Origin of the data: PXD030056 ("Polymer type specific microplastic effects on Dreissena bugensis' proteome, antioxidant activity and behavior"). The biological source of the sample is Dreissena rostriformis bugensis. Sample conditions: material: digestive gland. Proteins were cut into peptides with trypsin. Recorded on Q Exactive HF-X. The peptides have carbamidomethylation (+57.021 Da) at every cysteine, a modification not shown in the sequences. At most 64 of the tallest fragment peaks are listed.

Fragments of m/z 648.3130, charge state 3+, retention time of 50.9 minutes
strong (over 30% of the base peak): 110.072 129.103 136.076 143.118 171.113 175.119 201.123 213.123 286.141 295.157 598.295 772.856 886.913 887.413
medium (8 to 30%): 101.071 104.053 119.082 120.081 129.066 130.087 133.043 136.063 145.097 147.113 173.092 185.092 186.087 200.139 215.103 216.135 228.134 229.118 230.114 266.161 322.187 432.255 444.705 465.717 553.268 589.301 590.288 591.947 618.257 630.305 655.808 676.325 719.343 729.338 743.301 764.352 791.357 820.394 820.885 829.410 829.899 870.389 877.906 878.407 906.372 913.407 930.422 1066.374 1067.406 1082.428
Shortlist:
  AVDLSFDHKPEDERER, 0.99
Mods: none
Elemental formula: C82H127N25O30
Theoretical neutral mass: 1941.9181 Da
Precursor error: -0.5 ppm
Explained intensity: 55%
Bonds covered: 10 of 15
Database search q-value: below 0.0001
Neutral mass: 1941.917 Da
Fragment assignments: {"175.119": "y1", "589.301": "y4", "295.157": "y4++", "930.422": "y7", "465.717": "y7++", "598.295": "y9++", "655.808": "y10++", "729.338": "y11++", "772.856": "y12++", "829.410": "y13++", "553.268": "y13+++", "886.913": "y14++", "171.113": "b2", "286.141": "b3", "820.394": "b14++", "913.407": "y7-NH3", "764.352": "y12-NH3++", "820.885": "y13-NH3++", "877.906": "y14-H2O++", "878.407": "y14-NH3++", "143.118": "a2", "201.123": "internal-LS", "215.103": "internal-VD", "229.118": "internal-DL", "266.161": "internal-HK", "110.072": "Imm-H", "120.081": "Imm-F", "887.413": "y14++ 13C"}